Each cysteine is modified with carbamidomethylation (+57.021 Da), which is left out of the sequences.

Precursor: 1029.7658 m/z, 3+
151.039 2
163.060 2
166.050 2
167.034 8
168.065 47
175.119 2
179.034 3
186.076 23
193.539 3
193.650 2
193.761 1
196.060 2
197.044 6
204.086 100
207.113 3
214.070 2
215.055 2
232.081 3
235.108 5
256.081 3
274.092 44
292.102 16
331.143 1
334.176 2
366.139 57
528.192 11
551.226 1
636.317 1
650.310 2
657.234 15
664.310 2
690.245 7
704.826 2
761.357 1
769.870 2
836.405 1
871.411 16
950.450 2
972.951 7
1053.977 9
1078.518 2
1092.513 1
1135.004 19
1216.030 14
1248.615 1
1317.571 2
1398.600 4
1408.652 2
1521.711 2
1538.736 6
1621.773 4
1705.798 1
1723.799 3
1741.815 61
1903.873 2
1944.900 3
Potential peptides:
1. AYVCGIQNSVSAN[Glycan:HexNAc3Hex4NeuAc1]R (prob. 0.90)
Theoretical neutral mass: 3086.2756 Da
Mass error: +0.0 ppm
Bond coverage: 6 of 13
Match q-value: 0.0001
Observed mass: 3086.276 Da
Stretches of unproven order: A1-Y2, C4-G5, Q7-V10, S11-N13
Fragment ions: ox HexNAc-2H2O 168.07; y1 175.12; ox HexNAc-H2O 186.08; ox HexNAc 204.09; a2 207.11; b2 235.11; ox NeuAc-H2O 274.09; ox NeuAc 292.10; internal-CGI 331.14; b3 334.18; ox HexHexNAc 366.14; ox Hex2HexNAc 528.19; b5 551.23; a6 636.32; ox HexHexNAcNeuAc 657.23; b6 664.31; Y0^2 769.87; Y1^2 871.41; Y2^2 972.95; Y3^2 1053.98; b10 1092.51; Y4^2 1135.00; Y5^2 1216.03; Y0 1538.74; Y1 1741.82; Y2 1944.90

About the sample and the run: Protein cleavage by trypsin. Fragmentation mode: HCD.